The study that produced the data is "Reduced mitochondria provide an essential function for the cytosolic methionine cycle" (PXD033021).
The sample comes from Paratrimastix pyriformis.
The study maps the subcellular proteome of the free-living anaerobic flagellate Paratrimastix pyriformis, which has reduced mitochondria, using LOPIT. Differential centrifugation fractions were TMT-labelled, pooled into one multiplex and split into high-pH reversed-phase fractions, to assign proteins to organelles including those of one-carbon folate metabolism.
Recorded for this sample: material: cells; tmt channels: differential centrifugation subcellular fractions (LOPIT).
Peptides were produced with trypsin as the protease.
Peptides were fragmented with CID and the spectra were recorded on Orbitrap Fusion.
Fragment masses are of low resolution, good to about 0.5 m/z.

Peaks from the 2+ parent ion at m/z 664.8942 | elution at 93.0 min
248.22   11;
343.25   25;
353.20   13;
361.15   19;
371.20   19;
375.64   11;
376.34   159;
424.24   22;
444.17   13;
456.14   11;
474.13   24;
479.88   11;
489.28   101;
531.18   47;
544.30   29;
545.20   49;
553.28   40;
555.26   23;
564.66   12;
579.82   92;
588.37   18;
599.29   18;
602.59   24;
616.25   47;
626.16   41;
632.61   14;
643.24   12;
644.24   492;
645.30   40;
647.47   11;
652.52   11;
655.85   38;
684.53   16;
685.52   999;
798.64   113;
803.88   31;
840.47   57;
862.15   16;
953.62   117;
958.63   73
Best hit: AVAEC[+57.0215]LPVLK[+229.1629] (0.99)
PTMs: carbamidomethylation on C5 and a TMT 6/10/11-plex tag on K10
Precursor mass error: +0.1 ppm
Explained intensity: 83%
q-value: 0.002
Protein match: Glyceraldehyde-3-phosphate dehydrogenase (GAPDH3, A0SNX1)
Residues: 230-239
Species: Paratrimastix pyriformis
Measured neutral mass: 1327.774 Da
Peak assignments: {"y1": 376.34, "y2": 489.28, "y4": 685.52, "y5": 798.64, "y6": 958.63, "y7++": 544.30, "y8++": 579.82, "b5": 531.18, "b6": 644.24, "b8": 840.47, "b9": 953.62, "a4": 343.25, "a6": 616.25, "precursor-H2O++": 655.85, "b6 isotope": 645.30}